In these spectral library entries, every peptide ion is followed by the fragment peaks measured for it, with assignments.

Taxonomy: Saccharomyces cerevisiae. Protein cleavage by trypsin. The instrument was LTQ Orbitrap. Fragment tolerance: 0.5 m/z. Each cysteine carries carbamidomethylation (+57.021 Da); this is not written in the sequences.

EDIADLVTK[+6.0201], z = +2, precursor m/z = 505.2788
[147.13, 0.07]  [180.97, 0.05]  [216.96, 0.08] [a2]  [244.38, 0.04]  [245.08, 0.24] [b2]
[246.13, 0.05]  [248.27, 0.40]  [300.18, 0.04]  [303.32, 0.06]  [312.22, 0.11]
[340.08, 0.38] [b3-18]  [347.26, 0.43]  [358.11, 0.10] [b3]  [383.02, 0.41]  [392.23, 0.04]
[393.20, 0.04]  [405.36, 0.03]  [410.51, 0.04]  [411.25, 0.50] [b4-18]  [430.47, 0.03]
[440.61, 0.06]  [451.07, 0.04]  [459.50, 0.11]  [461.26, 0.06]  [465.23, 0.09]
[466.37, 0.70] [y4]  [467.99, 0.05]  [469.18, 0.05]  [473.86, 0.07]  [474.55, 0.11]
[482.92, 0.16]  [483.97, 0.10]  [486.74, 0.30]  [487.45, 0.40]  [488.42, 0.09]
[490.41, 0.05]  [495.39, 0.23]  [496.21, 0.84] [prec-18^2]  [496.83, 0.24]  [499.04, 0.03]
[526.07, 0.56]  [544.13, 0.04] [b5]  [563.47, 0.04] [y5-18]  [580.44, 0.07]  [581.43, 1.00] [y5]
[592.17, 0.04]  [616.37, 0.11]  [617.47, 0.07]  [634.10, 0.05]  [644.76, 0.13]
[645.41, 0.41]  [651.74, 0.10]  [652.51, 0.72] [y6]  [705.32, 0.04]  [743.53, 0.07]
[744.28, 0.56]  [762.35, 0.04]  [763.46, 0.51]  [764.57, 0.35]  [765.66, 0.21]
[827.48, 0.06]  [845.35, 0.22]  [861.29, 0.11]  [862.38, 0.09]
Probability correct: 0.98